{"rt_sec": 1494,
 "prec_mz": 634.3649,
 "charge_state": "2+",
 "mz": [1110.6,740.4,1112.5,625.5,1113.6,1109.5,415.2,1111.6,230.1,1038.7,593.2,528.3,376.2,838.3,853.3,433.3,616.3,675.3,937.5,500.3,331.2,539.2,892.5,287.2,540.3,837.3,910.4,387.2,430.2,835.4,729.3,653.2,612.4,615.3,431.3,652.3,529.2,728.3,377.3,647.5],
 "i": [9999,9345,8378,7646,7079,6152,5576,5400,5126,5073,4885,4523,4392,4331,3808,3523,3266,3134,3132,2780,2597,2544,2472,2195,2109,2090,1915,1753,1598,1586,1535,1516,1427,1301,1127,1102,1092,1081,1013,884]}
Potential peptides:
  (tmt)-GQIFC(cam)GK(tmt) - 0.99
Mass error: -0.6 ppm | Explained intensity: 43% | Backbone bonds with an ion: 6 of 6 | From protein: Hepatocyte growth factor-regulated tyrosine kinase substrate (HGS, O14964) | Precursor neutral mass: 1266.715 Da | Cleavage: one end was not made by the enzyme | Order not fixed by the main ion series: none
Peak identities: b1 at 287.2; y1 at 376.2; y1 iso1 at 377.3; a2 at 387.2; b2 at 415.2; y2 at 433.3; a3 at 500.3; b3 at 528.3; b3 iso1 at 529.2; y3 at 593.2; precursor-18^2 at 625.5; b4 at 675.3; y4 at 740.4; b5 at 835.4; y5 at 853.3; b6 at 892.5

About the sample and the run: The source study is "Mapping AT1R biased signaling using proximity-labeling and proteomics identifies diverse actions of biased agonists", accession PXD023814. The biological source of the sample is Homo sapiens. Experimental condition: material: cells (streptavidin-enriched proximity-labeled proteins); genotype: doxycycline-inducible AT1R-APEX overexpression; extract: biotin-streptavidin enrichment; method: TMT multiplexed labeling, Orbitrap. Proteins were subjected to digestion with trypsin. Fragmented using CID. Fragment m/z values are accurate only to about 0.5.